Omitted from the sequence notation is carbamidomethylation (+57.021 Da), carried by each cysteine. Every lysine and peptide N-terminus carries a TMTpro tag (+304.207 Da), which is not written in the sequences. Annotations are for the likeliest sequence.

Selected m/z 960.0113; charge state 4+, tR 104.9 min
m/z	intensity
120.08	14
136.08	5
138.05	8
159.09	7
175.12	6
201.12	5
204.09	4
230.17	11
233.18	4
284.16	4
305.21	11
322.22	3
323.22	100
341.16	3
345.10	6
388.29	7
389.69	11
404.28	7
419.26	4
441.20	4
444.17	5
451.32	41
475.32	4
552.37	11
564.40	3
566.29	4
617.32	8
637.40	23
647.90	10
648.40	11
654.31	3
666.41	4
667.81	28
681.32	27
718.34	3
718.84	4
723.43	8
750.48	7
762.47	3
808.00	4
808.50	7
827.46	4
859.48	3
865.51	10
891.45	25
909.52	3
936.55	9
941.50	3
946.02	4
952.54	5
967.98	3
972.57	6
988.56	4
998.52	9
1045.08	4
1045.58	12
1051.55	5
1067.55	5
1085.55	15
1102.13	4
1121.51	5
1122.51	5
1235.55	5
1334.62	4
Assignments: 120.08 immonium F, 159.09 immonium W, 305.21 intact tag, 345.10 internal N(+0.98)DN, 419.26 b1, 441.20 internal DPLN(+0.98), 444.17 internal N(+0.98)DNV, 451.32 y1, 566.29 b2, 617.32 b3-CH4SO, 637.40 y2, 681.32 b3, 750.48 y3, 808.00 y8(2+), 808.50 y8(2+) iso1, 827.46 b5-CH4SO, 865.51 y4, 891.45 b5, 936.55 y5, 952.54 y11(2+), 1045.08 y13(2+), 1121.51 b7, 1122.51 b7 iso1, 1235.55 b8, 1334.62 b9
Best hit: NM(+15.99)DPLN(+0.98)DNVTSLLNASSDKFVADLWK - 0.90; else NM(+15.99)DPLNDN(+0.98)VTSLLNASSDKFVADLWK - 0.05
Same sequence; the site is what is uncertain.
PTMs: oxidation on M2 and deamidation on N6 | Molecular formula: C151[13C]21H273N35[15N]6O54S | Theoretical neutral mass: 3836.0124 Da | Precursor error: +1.0 ppm | Matched intensity: 42% | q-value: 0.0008 | Protein: Myosin-11 (MYH11, P35749) | Residues: 595-620 | Species: Homo sapiens | Stretches of unproven order: P4-L5, N6-D7, T10-L13, N14-A15, S16-D18, K19-V21

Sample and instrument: This sample is of Homo sapiens origin. The digesting enzyme was trypsin. Run on Orbitrap Exploris 480, fragmented with HCD.